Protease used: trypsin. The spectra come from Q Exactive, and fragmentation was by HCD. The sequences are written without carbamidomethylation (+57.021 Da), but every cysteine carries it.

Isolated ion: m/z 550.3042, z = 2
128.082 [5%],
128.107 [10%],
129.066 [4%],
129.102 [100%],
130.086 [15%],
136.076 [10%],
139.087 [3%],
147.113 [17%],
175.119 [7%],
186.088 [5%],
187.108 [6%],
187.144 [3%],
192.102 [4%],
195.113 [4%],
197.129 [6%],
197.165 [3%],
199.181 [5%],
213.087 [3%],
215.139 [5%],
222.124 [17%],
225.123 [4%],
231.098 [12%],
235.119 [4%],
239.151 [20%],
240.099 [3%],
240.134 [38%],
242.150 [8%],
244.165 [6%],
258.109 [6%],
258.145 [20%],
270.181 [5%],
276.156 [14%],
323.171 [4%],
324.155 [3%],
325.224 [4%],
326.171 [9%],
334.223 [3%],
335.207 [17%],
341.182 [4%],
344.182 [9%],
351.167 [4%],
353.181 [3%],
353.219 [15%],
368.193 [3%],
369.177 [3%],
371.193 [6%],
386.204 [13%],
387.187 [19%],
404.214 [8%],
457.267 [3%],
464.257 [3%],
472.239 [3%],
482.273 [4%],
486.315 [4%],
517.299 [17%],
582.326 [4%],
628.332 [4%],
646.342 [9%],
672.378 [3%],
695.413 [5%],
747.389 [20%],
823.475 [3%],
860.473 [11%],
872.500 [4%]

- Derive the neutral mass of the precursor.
  That works out to 1098.594 Da: (m/z − 1.00728) × 2.

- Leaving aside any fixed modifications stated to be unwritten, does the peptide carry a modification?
  Yes, it is modified: cyclisation to pyroglutamate on the N-terminus.

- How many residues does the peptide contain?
  9 amino acid residues.

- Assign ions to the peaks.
  147.113 = y1 | 276.156 = y2 | 404.214 = y3 | 517.299 = y4 | 646.342 = y5 | 747.389 = y6 | 860.473 = y7 | 240.134 = b2 | 353.219 = b3 | 129.102 = y1-H2O | 130.086 = y1-NH3 | 258.145 = y2-H2O | 386.204 = y3-H2O | 387.187 = y3-NH3 | 628.332 = y5-H2O | 222.124 = b2-H2O | 335.207 = b3-H2O | 325.224 = a3 | 187.144 = internal LT-CO | 197.129 = internal LT-H2O | 213.087 = internal TE-H2O | 215.139 = internal LT | 231.098 = internal TE | 240.099 = internal QE-H2O | 242.150 = internal LQ | 258.109 = internal QE | 326.171 = internal LTE-H2O | 344.182 = internal LTE | 353.181 = internal ELQ-H2O | 371.193 = internal ELQ | 457.267 = internal LTEL | 472.239 = internal TELQ

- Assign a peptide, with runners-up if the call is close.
  (-17.03)-QKLTELQEK
Reliability: 99%